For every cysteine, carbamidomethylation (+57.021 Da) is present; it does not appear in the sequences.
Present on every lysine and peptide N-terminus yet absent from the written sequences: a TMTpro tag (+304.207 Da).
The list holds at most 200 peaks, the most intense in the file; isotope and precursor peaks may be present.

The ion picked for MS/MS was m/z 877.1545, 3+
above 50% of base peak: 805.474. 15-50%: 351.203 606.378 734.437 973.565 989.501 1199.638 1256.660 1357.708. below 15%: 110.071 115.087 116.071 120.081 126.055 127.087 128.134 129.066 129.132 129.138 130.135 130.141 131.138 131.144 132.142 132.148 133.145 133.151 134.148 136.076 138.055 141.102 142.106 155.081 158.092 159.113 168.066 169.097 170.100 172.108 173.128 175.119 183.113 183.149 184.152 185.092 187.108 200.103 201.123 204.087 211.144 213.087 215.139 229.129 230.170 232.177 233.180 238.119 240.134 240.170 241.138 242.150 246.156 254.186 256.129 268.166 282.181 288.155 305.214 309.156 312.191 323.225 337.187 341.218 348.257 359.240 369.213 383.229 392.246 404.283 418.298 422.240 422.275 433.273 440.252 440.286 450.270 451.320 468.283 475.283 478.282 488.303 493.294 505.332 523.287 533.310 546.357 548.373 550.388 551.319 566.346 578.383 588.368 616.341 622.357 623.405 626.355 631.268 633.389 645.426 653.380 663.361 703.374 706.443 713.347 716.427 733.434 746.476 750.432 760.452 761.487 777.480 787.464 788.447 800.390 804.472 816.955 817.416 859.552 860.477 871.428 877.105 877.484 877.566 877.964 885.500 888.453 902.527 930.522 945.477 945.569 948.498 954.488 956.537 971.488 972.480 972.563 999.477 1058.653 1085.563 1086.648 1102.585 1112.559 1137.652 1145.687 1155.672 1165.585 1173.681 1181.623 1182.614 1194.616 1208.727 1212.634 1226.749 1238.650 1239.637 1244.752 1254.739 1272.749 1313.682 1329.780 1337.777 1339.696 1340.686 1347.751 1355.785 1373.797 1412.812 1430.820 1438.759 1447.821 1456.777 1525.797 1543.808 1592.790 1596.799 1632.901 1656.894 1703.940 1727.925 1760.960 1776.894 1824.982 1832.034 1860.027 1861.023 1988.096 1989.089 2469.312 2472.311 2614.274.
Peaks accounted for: 175.119: y1 +R, 246.156: y2 +A, 359.240: y3 +I, 616.341: y5 +EQ, 703.374: y6 +S, 817.416: y7 +N, 888.453: y8 +A, 989.501: y9 +T, 1102.585: y10 +I, 1199.638: y11 +P, 1256.660: y12 +G, 1357.708: y13 +T, 1456.777: y14 +V, 1543.808: y15 +S, 1656.894: y16 +L, 1727.925: y17 +A, 1824.982: y18 +P, 392.246: b1 +S, 493.294: b2 +T, 606.378: b3 +L, 734.437: b4 +Q, 805.474: b5 +A, 902.527: b6 +P, 973.565: b7 +A, 1086.648: b8 +L, 1173.681: b9 +S, 1272.749: b10 +V, 1373.797: b11 +T, 1430.820: b12 +G, 158.092: y1-NH3, 229.129: y2-NH3, 800.390: y7-NH3, 871.428: y8-NH3, 971.488: y9-H2O, 972.480: y9-NH3, 1085.563: y10-NH3, 1181.623: y11-H2O, 1182.614: y11-NH3, 1238.650: y12-H2O, 1239.637: y12-NH3, 1339.696: y13-H2O, 1340.686: y13-NH3, 1438.759: y14-H2O, 1525.797: y15-H2O, 475.283: b2-H2O, 588.368: b3-H2O, 716.427: b4-H2O, 787.464: b5-H2O, 788.447: b5-NH3, 885.500: b6-NH3, 956.537: b7-NH3, 1155.672: b9-H2O, 1254.739: b10-H2O, 1355.785: b11-H2O, 1412.812: b12-H2O, 578.383: a3, 706.443: a4, 777.480: a5, 945.569: a7, 1058.653: a8, 1145.687: a9, 1244.752: a10, 127.087: int(GP-CO), 141.102: int(AP-CO), 155.081: int(GP), 159.113: int(SV-CO), 169.097: int(AP), 172.108: int(QA-CO), 173.128: int(LS-CO), 183.113: int(LS-H2O), 183.149: int(PI-CO), 187.108: int(SV), 200.103: int(QA), 201.123: int(LS), 211.144: int(PI), 215.139: int(TL), 238.119: int(TGP-H2O), 240.134: int(APA), 242.150: int(LQ), 256.129: int(TGP), 268.166: int(GPI), 282.181: int(PAL), 288.155: int(SVT), 312.191: int(PIT), 369.213: int(PALS), 383.229: int(PITA), 468.283: int(PALSV), 305.214: whole tag, 128.134: tag reporter, 129.132: tag reporter, 129.138: tag reporter, 130.135: tag reporter, 130.141: tag reporter, 131.138: tag reporter, 131.144: tag reporter, 132.142: tag reporter, 132.148: tag reporter, 133.145: tag reporter, 133.151: tag reporter, 134.148: tag reporter, 142.106: int(AP-CO) isotope, 170.100: int(AP) isotope, 184.152: int(PI-CO) isotope, 241.138: int(APA) isotope
Interpretation: STLQAPALSVTGPITANSEQIAR [99%]
Formula: C107[13C]7H194N30[15N]2O38 | Precursor error: +0.4 ppm | Cleavages seen: 21 of 22 | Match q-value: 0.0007 | Order taken from the database: E19-Q20

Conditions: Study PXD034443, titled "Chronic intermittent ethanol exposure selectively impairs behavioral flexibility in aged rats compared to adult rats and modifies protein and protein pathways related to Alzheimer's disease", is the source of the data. Species sampled: Rattus norvegicus. Sample conditions: material: hippocampus; time: aged (70 weeks old at start); tmt mix: ethanol gavage and water gavage rats; fraction: 6. Protease: trypsin. Data were collected on Q Exactive HF.